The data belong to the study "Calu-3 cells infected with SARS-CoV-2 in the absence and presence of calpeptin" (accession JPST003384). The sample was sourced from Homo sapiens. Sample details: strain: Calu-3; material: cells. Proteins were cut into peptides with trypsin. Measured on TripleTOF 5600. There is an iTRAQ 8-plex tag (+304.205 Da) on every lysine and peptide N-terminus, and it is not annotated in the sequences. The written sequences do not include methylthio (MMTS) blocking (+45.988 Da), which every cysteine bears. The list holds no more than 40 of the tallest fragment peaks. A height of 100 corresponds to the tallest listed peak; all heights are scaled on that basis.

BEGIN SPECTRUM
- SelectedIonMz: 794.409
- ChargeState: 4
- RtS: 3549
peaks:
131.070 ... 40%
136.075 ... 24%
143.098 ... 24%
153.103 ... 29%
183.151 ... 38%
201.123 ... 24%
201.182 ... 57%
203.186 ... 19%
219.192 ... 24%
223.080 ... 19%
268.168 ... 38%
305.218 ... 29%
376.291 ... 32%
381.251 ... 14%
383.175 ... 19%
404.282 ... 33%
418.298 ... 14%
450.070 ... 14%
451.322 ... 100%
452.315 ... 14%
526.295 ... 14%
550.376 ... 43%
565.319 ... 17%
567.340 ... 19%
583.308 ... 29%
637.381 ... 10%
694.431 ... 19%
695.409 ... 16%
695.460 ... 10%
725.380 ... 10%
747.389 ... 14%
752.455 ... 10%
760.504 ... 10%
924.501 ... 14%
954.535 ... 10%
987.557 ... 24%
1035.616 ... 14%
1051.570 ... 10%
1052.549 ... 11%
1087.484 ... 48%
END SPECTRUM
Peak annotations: 451.32 is y1 +K, 550.38 is y2 +V, 954.54 is y6, 1051.57 is y7 +P, 526.30 is y7 2+, 404.28 is b1 +V, 567.34 is b2 +Y, 1087.48 is b6, 376.29 is a1, 381.25 is internal-LPIG, 583.31 is internal-PIGLSD, 136.08 is imm Y
Best candidate: VYCENQPMLPIGLSDIPGEAM[Oxidation]VK
Assignment confidence: highly likely, 85%
PTMs: oxidation on M21 | Calculated mass: 3173.6094 Da | Share of listed intensity explained: 39% | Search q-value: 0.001 | Species: Homo sapiens | Observed mass: 3173.607 Da | Order taken from the database: C3-Q6, P7-I16, G18-M21